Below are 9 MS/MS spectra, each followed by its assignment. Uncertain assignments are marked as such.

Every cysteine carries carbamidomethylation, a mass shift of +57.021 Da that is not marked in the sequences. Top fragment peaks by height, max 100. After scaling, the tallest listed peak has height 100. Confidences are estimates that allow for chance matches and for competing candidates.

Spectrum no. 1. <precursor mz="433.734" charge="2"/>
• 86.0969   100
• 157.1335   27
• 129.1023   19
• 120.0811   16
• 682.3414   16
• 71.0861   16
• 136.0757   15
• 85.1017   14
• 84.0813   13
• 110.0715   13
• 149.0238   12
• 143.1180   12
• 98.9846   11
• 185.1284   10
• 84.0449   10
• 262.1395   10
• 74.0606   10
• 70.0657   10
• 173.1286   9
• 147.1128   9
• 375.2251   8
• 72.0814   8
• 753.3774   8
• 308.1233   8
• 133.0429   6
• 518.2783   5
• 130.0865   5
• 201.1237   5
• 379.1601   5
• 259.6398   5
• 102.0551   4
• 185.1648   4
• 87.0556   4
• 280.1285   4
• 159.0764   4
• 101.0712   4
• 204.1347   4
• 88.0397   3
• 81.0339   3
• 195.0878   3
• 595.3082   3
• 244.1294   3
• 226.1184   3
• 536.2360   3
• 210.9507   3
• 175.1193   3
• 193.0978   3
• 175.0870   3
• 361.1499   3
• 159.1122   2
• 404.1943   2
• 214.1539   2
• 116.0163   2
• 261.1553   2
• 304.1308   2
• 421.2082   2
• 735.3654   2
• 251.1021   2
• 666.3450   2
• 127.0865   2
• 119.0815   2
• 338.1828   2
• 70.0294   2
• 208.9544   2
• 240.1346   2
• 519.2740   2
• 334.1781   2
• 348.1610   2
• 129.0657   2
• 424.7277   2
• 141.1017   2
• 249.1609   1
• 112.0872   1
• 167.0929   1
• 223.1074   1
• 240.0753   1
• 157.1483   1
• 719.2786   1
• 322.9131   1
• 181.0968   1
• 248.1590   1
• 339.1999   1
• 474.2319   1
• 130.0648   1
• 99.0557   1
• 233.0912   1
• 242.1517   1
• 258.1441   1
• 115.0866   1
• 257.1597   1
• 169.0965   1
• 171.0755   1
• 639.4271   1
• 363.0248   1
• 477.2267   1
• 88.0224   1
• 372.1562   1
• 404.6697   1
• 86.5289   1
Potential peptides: {"LAEKYN[Deamidated]K": 0.99}
Peak identities: 84.0449 is imm E-H2O, 84.0813 is imm K-NH3, 86.0969 is imm L/I, 102.0551 is imm E, 129.1023 is y1-H2O, 130.0865 is y1-NH3, 136.0757 is imm Y, 147.1128 is y1, 157.1335 is a2, 185.1284 is b2, 244.1294 is y2-H2O, 262.1395 is y2, 421.2082 is internal EKY, 424.7277 is prec-H2O^2, 536.2360 is internal EKYN[Deamidated], 682.3414 is y5, 735.3654 is y6-H2O, 753.3774 is y6

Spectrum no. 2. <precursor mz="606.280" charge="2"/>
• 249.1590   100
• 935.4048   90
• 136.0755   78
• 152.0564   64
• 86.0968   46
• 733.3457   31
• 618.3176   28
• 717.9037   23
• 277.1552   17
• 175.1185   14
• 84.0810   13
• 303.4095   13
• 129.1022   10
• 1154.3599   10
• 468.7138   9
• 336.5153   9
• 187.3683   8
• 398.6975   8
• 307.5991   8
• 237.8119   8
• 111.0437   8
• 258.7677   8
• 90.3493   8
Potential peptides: not identified

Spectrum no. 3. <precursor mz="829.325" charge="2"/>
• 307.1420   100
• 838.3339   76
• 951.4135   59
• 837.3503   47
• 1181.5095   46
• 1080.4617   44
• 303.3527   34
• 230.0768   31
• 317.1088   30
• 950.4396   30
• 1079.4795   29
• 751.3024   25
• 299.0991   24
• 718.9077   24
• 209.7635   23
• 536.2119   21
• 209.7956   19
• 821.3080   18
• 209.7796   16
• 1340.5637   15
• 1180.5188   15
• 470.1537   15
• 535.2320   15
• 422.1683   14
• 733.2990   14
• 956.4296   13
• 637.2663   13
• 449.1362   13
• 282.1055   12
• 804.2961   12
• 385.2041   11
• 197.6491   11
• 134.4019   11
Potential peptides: {"DNSCTELSNTNN[Deamidated]CK": 0.98}
Peak identities: 230.0768 is b2, 299.0991 is b3-H2O, 307.1420 is y2, 317.1088 is b3, 422.1683 is y3, 536.2119 is y4, 637.2663 is y5, 733.2990 is y6-H2O, 751.3024 is y6, 821.3080 is y7-NH3, 838.3339 is y7, 951.4135 is y8, 1080.4617 is y9, 1181.5095 is y10

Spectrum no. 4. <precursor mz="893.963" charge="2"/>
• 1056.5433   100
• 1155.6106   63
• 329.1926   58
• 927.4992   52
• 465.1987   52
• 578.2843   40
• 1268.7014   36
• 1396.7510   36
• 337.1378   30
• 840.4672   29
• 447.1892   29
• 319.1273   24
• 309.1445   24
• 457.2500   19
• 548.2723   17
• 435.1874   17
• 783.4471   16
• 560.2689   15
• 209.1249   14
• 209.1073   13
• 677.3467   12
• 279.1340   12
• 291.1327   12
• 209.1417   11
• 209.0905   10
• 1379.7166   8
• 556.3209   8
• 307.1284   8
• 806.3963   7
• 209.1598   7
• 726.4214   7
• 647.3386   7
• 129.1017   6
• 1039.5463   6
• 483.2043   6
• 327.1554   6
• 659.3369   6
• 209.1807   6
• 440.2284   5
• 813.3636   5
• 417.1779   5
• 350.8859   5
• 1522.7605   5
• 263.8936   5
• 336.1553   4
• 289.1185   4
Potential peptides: none found

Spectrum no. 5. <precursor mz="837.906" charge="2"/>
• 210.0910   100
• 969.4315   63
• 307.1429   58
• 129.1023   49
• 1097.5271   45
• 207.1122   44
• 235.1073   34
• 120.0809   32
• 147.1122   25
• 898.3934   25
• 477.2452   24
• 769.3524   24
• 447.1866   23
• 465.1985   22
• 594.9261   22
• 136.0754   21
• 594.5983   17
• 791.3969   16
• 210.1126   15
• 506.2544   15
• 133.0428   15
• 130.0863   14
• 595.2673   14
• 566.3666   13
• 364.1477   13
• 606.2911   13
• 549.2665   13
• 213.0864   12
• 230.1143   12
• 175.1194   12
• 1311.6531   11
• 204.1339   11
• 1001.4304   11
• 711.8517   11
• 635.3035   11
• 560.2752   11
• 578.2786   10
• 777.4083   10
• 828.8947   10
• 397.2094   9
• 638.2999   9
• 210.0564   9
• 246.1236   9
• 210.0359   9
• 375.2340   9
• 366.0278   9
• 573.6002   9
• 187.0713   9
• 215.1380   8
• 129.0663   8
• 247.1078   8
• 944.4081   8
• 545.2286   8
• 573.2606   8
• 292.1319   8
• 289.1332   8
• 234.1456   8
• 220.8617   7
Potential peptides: {"SFETLKAEYEGLCK": 0.99}
Peak identities: 120.0809 is imm F, 129.1023 is y1-H2O, 130.0863 is y1-NH3, 133.0428 is imm C(cam), 136.0754 is imm Y, 147.1122 is y1, 187.0713 is internal EG, 207.1122 is a2, 215.1380 is internal TL, 235.1073 is b2, 289.1332 is y2-H2O, 307.1429 is y2, 364.1477 is b3, 447.1866 is b4-H2O, 465.1985 is b4, 477.2452 is y4, 549.2665 is y9^2, 560.2752 is b5-H2O, 578.2786 is b5, 606.2911 is y5, 711.8517 is y12-H2O^2, 769.3524 is y6, 777.4083 is b7, 828.8947 is prec-H2O^2, 898.3934 is y7, 969.4315 is y8, 1097.5271 is y9, 1311.6531 is y11

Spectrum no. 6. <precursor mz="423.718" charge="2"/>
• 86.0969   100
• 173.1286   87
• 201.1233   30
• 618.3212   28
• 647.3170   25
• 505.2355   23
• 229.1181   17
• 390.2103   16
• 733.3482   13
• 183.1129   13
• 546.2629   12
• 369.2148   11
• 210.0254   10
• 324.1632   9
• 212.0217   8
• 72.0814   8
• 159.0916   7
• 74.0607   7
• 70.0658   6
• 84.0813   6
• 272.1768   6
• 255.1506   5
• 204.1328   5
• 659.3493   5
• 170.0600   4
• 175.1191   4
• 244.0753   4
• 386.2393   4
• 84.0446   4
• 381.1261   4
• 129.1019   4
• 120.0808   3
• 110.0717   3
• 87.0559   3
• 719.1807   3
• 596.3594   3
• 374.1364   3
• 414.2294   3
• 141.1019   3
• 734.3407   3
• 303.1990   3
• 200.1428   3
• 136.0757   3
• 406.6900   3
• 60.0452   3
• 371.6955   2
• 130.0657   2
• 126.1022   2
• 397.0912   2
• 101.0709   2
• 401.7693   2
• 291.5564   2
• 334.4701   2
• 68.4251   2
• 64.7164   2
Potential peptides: {"IN[Deamidated]LGSADR": 0.99}
Peak identities: 60.0452 is imm S, 86.0969 is imm L/I, 175.1191 is y1, 201.1233 is a2, 229.1181 is b2, 505.2355 is y5, 618.3212 is y6, 733.3482 is y7, 734.3407 is y7+i

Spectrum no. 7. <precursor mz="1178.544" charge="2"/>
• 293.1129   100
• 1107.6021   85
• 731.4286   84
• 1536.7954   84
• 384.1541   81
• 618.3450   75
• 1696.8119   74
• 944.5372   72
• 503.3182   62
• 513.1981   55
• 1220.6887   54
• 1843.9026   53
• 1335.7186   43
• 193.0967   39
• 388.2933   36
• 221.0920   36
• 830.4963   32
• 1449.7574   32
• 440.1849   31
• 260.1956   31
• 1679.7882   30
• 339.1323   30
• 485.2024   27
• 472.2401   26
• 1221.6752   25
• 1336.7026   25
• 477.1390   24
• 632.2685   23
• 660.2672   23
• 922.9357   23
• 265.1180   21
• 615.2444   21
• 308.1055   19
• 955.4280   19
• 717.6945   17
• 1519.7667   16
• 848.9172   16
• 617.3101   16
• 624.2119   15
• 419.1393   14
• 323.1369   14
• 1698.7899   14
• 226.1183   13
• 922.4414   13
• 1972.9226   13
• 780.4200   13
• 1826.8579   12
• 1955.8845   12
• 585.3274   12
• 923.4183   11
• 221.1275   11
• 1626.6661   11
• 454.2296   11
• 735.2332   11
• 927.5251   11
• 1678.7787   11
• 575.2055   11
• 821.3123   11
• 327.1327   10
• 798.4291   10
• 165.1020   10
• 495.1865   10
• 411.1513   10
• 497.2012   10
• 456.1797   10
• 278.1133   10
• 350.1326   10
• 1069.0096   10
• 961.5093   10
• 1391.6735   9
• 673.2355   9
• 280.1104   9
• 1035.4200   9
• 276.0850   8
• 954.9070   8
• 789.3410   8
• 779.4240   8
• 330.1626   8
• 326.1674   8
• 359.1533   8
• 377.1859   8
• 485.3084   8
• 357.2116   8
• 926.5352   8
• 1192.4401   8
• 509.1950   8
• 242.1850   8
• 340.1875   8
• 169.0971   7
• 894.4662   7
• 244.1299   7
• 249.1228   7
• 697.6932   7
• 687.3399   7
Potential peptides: {"GYYEFCSNDLYNVLDDKLK": 0.99}
Peak identities: 193.0967 is a2, 221.0920 is b2, 242.1850 is y2-H2O, 244.1299 is internal DK, 260.1956 is y2, 265.1180 is internal YE-CO, 278.1133 is internal YN, 280.1104 is internal FC-CO, 293.1129 is internal YE, 308.1055 is internal FC, 327.1327 is internal YY, 357.2116 is internal DKL, 359.1533 is internal DDK, 377.1859 is internal YNV, 384.1541 is b3, 388.2933 is y3, 440.1849 is internal YEF, 456.1797 is internal YYE, 472.2401 is internal LDDK, 477.1390 is internal CSND, 485.2024 is a4, 485.3084 is y4-H2O, 495.1865 is b4-H2O, 503.3182 is y4, 513.1981 is b4, 618.3450 is y5, 632.2685 is a5, 660.2672 is b5, 731.4286 is y6, 830.4963 is y7, 848.9172 is y14^2, 922.4414 is y15^2, 922.9357 is y15^2+i, 926.5352 is y8-H2O, 927.5251 is y8-NH3, 944.5372 is y8, 1107.6021 is y9, 1220.6887 is y10, 1221.6752 is y10+i, 1335.7186 is y11, 1336.7026 is y11+i, 1449.7574 is y12, 1519.7667 is y13-NH3, 1536.7954 is y13, 1679.7882 is y14-NH3, 1696.8119 is y14, 1826.8579 is y15-NH3, 1843.9026 is y15, 1955.8845 is y16-NH3, 1972.9226 is y16

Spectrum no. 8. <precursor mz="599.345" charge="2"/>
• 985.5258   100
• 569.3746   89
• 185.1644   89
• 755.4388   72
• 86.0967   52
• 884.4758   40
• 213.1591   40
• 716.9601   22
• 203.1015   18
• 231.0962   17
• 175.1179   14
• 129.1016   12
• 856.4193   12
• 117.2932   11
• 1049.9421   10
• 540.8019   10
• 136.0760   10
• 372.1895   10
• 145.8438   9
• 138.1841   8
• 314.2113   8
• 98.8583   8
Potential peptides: unassigned

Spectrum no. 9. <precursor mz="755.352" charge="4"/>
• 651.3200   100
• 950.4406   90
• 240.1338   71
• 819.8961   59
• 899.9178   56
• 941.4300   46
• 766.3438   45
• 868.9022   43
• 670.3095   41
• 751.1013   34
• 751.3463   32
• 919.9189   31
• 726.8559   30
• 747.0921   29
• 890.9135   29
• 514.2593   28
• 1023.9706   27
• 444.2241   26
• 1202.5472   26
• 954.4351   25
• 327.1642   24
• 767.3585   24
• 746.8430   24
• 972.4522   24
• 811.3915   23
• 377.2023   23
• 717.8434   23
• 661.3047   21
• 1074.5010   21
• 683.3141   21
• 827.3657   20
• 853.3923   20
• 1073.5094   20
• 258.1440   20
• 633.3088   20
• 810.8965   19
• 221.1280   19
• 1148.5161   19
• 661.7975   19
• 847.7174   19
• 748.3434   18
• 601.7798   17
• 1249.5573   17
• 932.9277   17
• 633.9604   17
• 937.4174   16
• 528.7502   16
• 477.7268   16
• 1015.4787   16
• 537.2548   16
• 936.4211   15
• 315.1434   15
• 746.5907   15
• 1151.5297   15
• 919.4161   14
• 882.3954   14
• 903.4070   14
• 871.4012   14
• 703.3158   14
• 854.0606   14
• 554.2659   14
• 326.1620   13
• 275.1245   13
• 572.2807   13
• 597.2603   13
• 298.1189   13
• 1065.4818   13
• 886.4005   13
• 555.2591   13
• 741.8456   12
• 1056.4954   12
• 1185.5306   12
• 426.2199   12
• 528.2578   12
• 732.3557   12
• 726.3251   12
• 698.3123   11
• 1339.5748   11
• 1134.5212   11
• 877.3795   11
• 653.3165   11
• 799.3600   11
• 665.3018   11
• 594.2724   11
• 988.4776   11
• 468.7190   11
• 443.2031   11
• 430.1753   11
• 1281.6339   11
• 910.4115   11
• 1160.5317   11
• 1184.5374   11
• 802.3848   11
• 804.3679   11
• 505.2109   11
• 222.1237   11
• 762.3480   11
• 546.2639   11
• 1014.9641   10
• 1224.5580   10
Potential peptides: {"EKWQQGNTFTCSVLHEGLHN[Deamidated]HHTEK": 0.99}
Peak identities: 240.1338 is b2-H2O, 258.1440 is b2, 275.1245 is internal HH, 315.1434 is internal WQ, 326.1620 is y5^2, 377.2023 is y3, 443.2031 is y7-H2O^2, 444.2241 is b3, 477.7268 is b8-H2O^2, 505.2109 is internal HHTE, 514.2593 is y4, 528.2578 is y9-H2O^2, 528.7502 is y9-NH3^2, 537.2548 is y9^2, 554.2659 is b4-H2O, 555.2591 is b4-NH3, 572.2807 is b4, 601.7798 is y10^2, 633.3088 is y5-H2O, 633.9604 is y16^3, 651.3200 is y5, 661.3047 is y11-H2O^2, 661.7975 is y11-NH3^2, 670.3095 is y11^2, 683.3141 is b5-NH3, 717.8434 is y12-H2O^2, 726.8559 is y12^2, 748.3434 is y6-H2O, 751.1013 is prec-NH3^4, 751.3463 is prec-NH3^4+i, 766.3438 is y6, 767.3585 is y6+i, 810.8965 is y14-H2O^2, 811.3915 is y14-NH3^2, 819.8961 is y14^2, 853.3923 is b7-H2O, 871.4012 is b7, 890.9135 is y15-H2O^2, 899.9178 is y15^2, 903.4070 is y7, 941.4300 is y16-H2O^2, 950.4406 is y16^2, 954.4351 is b8-H2O, 972.4522 is b8, 1014.9641 is y17-H2O^2, 1015.4787 is y17-H2O^2+i, 1023.9706 is y17^2, 1056.4954 is y9-NH3, 1065.4818 is y18-H2O^2, 1073.5094 is y9, 1074.5010 is y18^2, 1151.5297 is y20-NH3^2, 1184.5374 is b20^2, 1185.5306 is y10-NH3, 1202.5472 is y10

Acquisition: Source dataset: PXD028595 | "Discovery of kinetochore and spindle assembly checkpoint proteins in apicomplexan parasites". The biological material was derived from Plasmodium berghei anka. On-bead reduction (DTE), alkylation (iodoacetamide) and overnight trypsin digestion in urea/ammonium bicarbonate, C18 desalting; nanoLC (Easy nLC 1000, 25 cm C18, 90 min) on Q Exactive HF, data-dependent HCD top 20. Instrument: Q Exactive HF.